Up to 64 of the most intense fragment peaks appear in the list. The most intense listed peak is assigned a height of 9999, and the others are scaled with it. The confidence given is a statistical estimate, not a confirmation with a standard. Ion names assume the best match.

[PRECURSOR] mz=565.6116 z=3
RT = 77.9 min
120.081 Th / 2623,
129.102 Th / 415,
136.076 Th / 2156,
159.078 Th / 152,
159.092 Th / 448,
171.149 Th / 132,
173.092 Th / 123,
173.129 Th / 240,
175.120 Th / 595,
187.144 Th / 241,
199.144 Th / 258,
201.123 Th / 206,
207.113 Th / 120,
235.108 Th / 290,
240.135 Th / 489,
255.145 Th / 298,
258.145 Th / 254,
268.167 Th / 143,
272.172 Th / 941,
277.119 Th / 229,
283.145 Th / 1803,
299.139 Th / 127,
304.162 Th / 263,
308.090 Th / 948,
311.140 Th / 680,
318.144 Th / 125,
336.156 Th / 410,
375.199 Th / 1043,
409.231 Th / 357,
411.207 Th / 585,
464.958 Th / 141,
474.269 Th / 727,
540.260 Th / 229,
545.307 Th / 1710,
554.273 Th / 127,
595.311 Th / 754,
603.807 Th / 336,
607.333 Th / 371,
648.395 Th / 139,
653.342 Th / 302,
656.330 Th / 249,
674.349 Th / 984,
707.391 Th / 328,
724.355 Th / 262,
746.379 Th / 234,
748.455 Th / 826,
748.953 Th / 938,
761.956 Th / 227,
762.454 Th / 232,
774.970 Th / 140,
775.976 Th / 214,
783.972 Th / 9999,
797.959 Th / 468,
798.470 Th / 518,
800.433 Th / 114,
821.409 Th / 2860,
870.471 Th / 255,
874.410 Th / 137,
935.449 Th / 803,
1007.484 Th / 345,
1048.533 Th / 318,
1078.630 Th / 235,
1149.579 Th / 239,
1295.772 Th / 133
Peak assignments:
mz,ion
175.120,y1
304.162,y2
375.199,y3
474.269,y4
545.307,y5
674.349,y6
821.409,y7
411.207,y7^2+
1007.484,y9
159.078,b2
258.145,b3
874.410,b9
656.330,y6-H2O
240.135,b3-H2O
120.081,immonium F
Best match: ASVIDTTGEFEAVAER
Probability correct: 99%
Error: -1.7 ppm | Share of listed intensity explained: 31% | Cleavages seen: 10 of 15 | Order not shown by the fragments: A1-S2, I4-T7, G8-E9

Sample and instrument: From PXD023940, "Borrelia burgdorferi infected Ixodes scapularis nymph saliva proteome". Sample conditions: organism: Ixodes scapularis; material: saliva. The peptides result from digestion with trypsin. The peptides were measured on Q Exactive.